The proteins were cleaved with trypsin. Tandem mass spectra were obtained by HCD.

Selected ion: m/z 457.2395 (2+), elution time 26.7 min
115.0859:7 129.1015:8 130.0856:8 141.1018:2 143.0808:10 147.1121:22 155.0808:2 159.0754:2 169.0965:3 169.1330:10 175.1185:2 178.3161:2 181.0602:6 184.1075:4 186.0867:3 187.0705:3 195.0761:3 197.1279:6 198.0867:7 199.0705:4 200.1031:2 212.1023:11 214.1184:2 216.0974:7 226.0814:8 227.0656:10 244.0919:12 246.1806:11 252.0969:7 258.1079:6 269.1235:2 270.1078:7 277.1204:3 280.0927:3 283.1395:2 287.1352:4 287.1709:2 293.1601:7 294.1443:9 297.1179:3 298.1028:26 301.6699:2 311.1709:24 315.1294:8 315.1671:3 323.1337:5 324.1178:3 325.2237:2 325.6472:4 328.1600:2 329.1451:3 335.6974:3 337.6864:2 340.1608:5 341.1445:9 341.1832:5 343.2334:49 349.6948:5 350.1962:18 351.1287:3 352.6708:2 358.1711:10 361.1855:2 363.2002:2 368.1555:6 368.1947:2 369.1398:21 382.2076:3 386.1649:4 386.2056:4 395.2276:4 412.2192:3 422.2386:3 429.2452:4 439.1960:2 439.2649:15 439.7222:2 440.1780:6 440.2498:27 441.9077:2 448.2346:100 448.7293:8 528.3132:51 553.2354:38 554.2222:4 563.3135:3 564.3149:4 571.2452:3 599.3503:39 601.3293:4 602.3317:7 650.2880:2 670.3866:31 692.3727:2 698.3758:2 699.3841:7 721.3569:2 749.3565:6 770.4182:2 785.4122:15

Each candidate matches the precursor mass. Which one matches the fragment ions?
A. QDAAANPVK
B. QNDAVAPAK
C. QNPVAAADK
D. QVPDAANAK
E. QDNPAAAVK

Answer: A, QDAAANPVK. Matching the b and y ions to the spectrum gives 12 for A, 2 for B, 3 for C, 2 for D and 6 for E.

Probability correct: 0.99
Annotation: internal-AA-CO at 115.09, y1-H2O at 129.10, y1-NH3 at 130.09, internal-AA at 143.08, y1 at 147.11, internal-DA-CO at 159.08, internal-PV-CO at 169.13, internal-NP-CO at 184.11, internal-AN at 186.09, internal-DA at 187.07, internal-PV at 197.13, internal-NP at 212.10, internal-AAA at 214.12, a2 at 216.10, b2-H2O at 226.08, b2-NH3 at 227.07, b2 at 244.09, y2 at 246.18, internal-DAA at 258.11, internal-ANP at 283.14, a3 at 287.14, b3-H2O at 297.12, b3-NH3 at 298.10, internal-NPV at 311.17, b3 at 315.13, y3-H2O at 325.22, internal-AAAN at 328.16, internal-DAAA at 329.15, y7 2+ at 335.70, y3 at 343.23, a4 at 358.17, b4-H2O at 368.16, b4-NH3 at 369.14, internal-ANPV at 382.21, b4 at 386.16, b5-H2O at 439.20, y4-H2O at 439.26, b5-NH3 at 440.18, y4-NH3 at 440.25, precursor-H2O 2+ at 448.23, precursor-NH3 2+ at 448.73, y5 at 528.31, b6-H2O at 553.24, b6-NH3 at 554.22, b6 at 571.25, y6 at 599.35, b7-H2O at 650.29, y7 at 670.39, b8-H2O at 749.36, y8 at 785.41